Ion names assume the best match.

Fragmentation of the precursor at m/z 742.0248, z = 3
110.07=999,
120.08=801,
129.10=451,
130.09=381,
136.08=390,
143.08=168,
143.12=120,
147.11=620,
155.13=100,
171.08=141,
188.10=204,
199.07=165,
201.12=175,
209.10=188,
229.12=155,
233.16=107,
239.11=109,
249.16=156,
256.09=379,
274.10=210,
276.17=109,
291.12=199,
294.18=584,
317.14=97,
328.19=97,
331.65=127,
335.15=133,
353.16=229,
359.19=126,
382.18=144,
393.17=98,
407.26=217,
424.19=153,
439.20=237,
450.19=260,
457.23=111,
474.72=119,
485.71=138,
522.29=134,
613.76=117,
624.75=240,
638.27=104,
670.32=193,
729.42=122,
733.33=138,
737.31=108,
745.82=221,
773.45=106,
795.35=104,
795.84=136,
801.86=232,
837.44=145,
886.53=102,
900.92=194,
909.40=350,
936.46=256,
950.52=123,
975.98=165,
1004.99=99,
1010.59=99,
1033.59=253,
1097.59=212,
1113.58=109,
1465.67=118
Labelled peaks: {"y1 +K": 147.11, "y2 +F": 294.18, "y3 +I": 407.26, "y4 +D": 522.29, "y9": 1113.58, "y16++": 936.46, "y17++ +H": 1004.99, "y17+++": 670.32, "b3 +NTH": 353.16, "b4 +A": 424.19, "b7++ +TTH": 382.18, "b8++ +N": 439.20, "b9++ +A": 474.72, "b11++ +YD": 613.76, "b13++ +LE(na)": 745.82, "b14++ +V": 795.35, "b16++ +ID": 909.40, "y1-H2O": 129.10, "y1-NH3": 130.09, "y2-H2O": 276.17, "b2-NH3": 199.07, "b3-H2O": 335.15, "b13-NH3++": 737.31, "a2": 188.10, "int DL-CO": 201.12, "int HA": 209.10, "int DL": 229.12, "int TH": 239.11, "int VID": 328.19, "immonium H": 110.07, "immonium F": 120.08, "immonium Y": 136.08, "b14++ M+1": 795.84}
Possible peptides:
1) NTHATTHNAYDLEVIDIFK with a sodium ion in place of a proton (+21.982 Da); the site is not settled [90%]
Organism: Homo sapiens
Precursor neutral mass: 2223.053 Da

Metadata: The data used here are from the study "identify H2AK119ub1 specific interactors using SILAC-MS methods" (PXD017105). Taxonomy: Homo sapiens. Sample details: strain: HEK293T; material: nuclear extract pull-down; extract: mononucleosome pull-down, in-gel digest; bait: H2AK119ub1 mononucleosome and unmodified H2A mononucleosome mixed. Digestion enzyme: trypsin. Recorded with HCD fragmentation (instrument: Q Exactive).